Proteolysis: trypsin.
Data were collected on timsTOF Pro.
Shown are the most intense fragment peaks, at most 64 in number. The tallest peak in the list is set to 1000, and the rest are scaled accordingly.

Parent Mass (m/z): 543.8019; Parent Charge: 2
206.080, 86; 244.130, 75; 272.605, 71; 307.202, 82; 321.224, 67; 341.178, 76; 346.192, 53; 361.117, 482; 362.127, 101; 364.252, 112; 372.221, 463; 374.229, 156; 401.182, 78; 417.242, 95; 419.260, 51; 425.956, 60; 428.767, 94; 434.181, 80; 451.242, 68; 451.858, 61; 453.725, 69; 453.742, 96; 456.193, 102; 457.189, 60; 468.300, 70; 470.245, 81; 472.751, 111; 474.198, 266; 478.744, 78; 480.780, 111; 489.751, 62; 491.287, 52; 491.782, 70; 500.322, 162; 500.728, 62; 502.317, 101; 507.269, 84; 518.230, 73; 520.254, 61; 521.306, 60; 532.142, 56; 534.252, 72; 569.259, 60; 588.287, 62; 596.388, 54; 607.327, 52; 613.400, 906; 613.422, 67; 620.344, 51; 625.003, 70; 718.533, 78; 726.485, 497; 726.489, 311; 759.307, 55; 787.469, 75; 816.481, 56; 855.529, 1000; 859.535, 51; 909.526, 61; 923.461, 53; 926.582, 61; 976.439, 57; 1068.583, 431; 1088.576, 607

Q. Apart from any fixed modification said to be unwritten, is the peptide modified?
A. Yes. To report: carbamidomethylation on C1.

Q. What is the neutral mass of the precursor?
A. Neutral mass = 2 × (m/z − 1.00728) = 1085.589 Da.

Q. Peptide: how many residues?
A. The peptide is 10 residues long.

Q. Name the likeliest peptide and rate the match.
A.
- C(+57.02)AEILKPGAK (confidence 0.99)

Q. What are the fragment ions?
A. y_8 (855.529); y_6 (613.400); b_3 (361.117); y_4 (372.221); y_7 (726.489); b_4 (474.198); y_5 (500.322); b_4-H2O (456.193); y_6²⁺ (307.202); y_9-NH3 (909.526); y_9 (926.582); y_6-NH3 (596.388); b_9-NH3 (923.461); y_8-H2O²⁺ (419.260)

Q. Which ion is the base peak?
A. m/z 855.529 is identified as y_8, representing the last 8 residues (EILKPGAK), charge 1+.

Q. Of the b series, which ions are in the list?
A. b3 and b4.